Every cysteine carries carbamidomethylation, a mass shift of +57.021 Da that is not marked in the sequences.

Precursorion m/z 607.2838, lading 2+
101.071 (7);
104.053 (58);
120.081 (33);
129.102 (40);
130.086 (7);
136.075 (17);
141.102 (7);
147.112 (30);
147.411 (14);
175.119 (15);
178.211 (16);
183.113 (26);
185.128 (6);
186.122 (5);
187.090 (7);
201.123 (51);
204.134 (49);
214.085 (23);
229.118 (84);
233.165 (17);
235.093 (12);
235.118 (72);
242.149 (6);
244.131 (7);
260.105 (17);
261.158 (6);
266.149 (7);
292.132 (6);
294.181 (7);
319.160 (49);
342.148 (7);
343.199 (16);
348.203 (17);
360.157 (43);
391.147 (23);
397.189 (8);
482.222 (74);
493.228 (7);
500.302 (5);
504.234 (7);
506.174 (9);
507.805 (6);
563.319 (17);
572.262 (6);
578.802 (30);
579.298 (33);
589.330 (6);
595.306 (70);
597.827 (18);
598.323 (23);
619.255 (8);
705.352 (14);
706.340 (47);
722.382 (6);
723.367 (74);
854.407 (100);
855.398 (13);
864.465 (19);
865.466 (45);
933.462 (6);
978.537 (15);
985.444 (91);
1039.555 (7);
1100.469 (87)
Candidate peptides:
1. LDMMQIYDGK (0.99)
Molecular formula: C52H84N12O17S2
Calculated monoisotopic mass: 1212.5519 Da
Mass error: +1.0 ppm
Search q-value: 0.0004
Precursor neutral mass: 1212.553 Da
Specificity: one end was not made by the enzyme
Ion assignments: Q immonium (101.071), M immonium (104.053), y1-H2O (129.102), y1-NH3 (130.086), Y immonium (136.075), y1 (147.112), y2-H2O (186.122), a2 (201.123), y2 (204.134), b2 (229.118), QI internal (242.149), MQ internal (260.105), y3 (319.160), b3-H2O (342.148), b3 (360.157), MMQ internal (391.147), y4 (482.222), y8++ (493.228), MMQI internal (504.234), DMMQ internal (506.174), y5 (595.306), b5 (619.255), y6-H2O (705.352), y6-NH3 (706.340), y6 (723.367), y7 (854.407), y7 isotope (855.398), y8 (985.444), y9 (1100.469)

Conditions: Recorded for this sample: run type: standard; material: synthetic tryptic peptide pool. Instrument used: Orbitrap Fusion ETD. Fragmentation used: HCD. The sample consists of synthetic peptides.